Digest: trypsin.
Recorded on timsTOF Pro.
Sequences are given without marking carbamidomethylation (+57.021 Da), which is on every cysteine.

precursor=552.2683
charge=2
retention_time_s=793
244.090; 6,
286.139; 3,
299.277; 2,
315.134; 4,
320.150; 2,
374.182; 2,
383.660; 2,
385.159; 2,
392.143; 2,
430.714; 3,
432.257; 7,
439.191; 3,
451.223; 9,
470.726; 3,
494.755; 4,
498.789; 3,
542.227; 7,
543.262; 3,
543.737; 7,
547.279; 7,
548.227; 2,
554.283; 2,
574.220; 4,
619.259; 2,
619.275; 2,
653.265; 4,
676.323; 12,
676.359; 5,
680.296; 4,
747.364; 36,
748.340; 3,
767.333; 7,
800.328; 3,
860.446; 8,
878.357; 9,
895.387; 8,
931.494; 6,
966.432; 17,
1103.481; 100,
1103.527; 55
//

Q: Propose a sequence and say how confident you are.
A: DGAIAEDERK
Estimated probability: 99%

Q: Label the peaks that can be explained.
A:
1103.527  precursor
747.364  y6
676.323  y5
860.446  y7
432.257  y3
547.279  y4
931.494  y8
244.090  b3
494.755  y9²⁺
543.262  precursor-H2O²⁺
374.182  y6²⁺
Probably mixed in: HAQSGGDFER, charge 2, m/z 552.24; its peaks: b7 653.265, y6 680.296, y7 767.333, b8 800.328, y8 895.387